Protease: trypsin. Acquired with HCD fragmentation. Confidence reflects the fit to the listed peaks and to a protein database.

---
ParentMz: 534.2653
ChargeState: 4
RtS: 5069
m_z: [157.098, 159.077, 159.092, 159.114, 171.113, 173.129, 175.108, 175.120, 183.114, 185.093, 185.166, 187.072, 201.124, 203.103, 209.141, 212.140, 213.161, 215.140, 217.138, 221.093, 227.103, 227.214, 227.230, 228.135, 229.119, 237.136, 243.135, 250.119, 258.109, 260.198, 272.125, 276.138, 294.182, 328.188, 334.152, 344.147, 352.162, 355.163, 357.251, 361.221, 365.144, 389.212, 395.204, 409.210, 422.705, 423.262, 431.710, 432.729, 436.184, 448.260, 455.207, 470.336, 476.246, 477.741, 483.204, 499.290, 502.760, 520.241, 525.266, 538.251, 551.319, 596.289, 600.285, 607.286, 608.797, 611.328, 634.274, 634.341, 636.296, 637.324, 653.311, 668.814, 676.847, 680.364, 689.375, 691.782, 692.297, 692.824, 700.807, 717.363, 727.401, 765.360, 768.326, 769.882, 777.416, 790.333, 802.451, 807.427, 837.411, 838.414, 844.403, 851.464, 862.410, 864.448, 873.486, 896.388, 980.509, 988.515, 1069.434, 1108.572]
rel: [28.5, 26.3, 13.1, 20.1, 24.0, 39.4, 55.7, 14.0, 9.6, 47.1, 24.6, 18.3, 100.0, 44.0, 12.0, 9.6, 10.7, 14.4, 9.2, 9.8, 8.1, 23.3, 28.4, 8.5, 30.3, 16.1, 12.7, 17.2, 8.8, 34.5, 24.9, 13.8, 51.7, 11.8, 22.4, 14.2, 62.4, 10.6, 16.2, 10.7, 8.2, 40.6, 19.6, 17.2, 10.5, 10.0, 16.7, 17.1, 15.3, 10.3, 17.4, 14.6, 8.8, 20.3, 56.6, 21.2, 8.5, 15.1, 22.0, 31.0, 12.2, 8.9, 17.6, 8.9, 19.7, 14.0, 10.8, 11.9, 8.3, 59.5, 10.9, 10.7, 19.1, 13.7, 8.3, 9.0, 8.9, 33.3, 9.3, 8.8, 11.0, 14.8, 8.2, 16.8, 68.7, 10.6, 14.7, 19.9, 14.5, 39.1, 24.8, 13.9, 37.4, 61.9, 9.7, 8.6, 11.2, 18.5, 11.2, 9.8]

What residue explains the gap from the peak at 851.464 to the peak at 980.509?
A gap of 129.045 fits glutamate (E), residue mass 129.043.

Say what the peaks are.
209.141 a2; 237.136 b2; 260.198 y2; 334.152 b3-H2O; 352.162 b3; 455.207 a4; 470.336 y4; 483.204 b4; 596.289 b5; 611.328 y10^2; 653.311 b6; 676.847 y11^2; 769.882 y13^2; 851.464 y7; 980.509 y8; 1108.572 y9

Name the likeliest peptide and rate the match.
1. HVDMLGEMLQEHDEPILK 99%

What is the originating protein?
Nucleosome assembly protein 1-like 4a (nap1l4a, A0A2R8Q4J7), residues 145 to 162.